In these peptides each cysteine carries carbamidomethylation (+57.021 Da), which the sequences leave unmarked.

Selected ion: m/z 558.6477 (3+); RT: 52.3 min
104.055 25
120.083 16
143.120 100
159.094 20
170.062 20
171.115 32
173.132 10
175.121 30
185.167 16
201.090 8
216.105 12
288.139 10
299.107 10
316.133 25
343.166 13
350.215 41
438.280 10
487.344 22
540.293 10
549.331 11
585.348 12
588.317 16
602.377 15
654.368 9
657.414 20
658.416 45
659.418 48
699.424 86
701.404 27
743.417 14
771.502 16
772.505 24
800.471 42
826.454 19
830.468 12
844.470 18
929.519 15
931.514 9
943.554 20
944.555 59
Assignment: QTLLFS(-18.01)ATMPDAIKR (prob. 20%) or QT(-18.01)LLFSATMPDAIKR (prob. 15%)
Neutral mass: 1672.921 Da
Marked peaks for the leading candidate:
104.06	imm M
120.08	imm F
175.12	y1
288.14	FS(-18.01)A internal
350.22	y6++
438.28	b4-H2O
487.34	y4
585.35	b5-H2O
654.37	b6-H2O
699.42	y6
743.42	b7
826.45	b8-H2O
830.47	y7
844.47	b8
931.51	y8

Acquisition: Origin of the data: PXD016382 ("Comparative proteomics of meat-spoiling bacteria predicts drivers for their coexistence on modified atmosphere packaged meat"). Conditions of this sample: material: bacterial cells; medium: meat simulation medium; time: exponential growth phase. Digestion protease: trypsin. MS2 spectra: HCD, acquired on Q Exactive HF-X.